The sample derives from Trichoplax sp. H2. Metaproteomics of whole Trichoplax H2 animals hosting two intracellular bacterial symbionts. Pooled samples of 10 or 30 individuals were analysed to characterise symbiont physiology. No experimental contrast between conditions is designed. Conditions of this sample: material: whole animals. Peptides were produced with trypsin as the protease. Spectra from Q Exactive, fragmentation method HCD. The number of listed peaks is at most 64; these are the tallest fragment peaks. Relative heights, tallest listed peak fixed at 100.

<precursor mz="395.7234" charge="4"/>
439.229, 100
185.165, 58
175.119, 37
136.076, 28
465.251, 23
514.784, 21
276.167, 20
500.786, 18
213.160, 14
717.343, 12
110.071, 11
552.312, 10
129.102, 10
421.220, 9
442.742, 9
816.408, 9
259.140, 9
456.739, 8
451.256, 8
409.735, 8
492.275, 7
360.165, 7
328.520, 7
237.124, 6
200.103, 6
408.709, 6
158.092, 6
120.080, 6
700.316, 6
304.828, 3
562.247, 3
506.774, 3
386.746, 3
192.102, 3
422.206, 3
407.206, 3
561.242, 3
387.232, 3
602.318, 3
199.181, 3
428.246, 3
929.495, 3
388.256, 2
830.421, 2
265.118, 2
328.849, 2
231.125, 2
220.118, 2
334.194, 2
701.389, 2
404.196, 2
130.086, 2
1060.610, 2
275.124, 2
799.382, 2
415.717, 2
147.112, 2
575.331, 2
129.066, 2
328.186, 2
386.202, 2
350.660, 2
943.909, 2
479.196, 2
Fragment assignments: 175.119 [y1] | 276.167 [y2] | 439.229 [y3] | 220.118 [y3^2] | 552.312 [y4] | 213.160 [b2] | 328.186 [b3] | 929.495 [b8] | 465.251 [b8^2] | 514.784 [b9^2] | 158.092 [y1-17] | 259.140 [y2-17] | 421.220 [y3-18] | 422.206 [y3-17] | 575.331 [b5-18] | 456.739 [b8-17^2] | 185.165 [a2] | 200.103 [internal AQ] | 237.124 [internal YT-28] | 265.118 [internal YT] | 275.124 [internal HH] | 110.071 [imm(H)] | 136.076 [imm(Y)]
Best match: VIDKHHAQVIYTR
Estimated probability: 0.99
Modified residues: none
Elemental formula: C71H114N22O19
Calculated monoisotopic mass: 1578.8631 Da
Matched intensity: 68%
Bond coverage: 7 of 12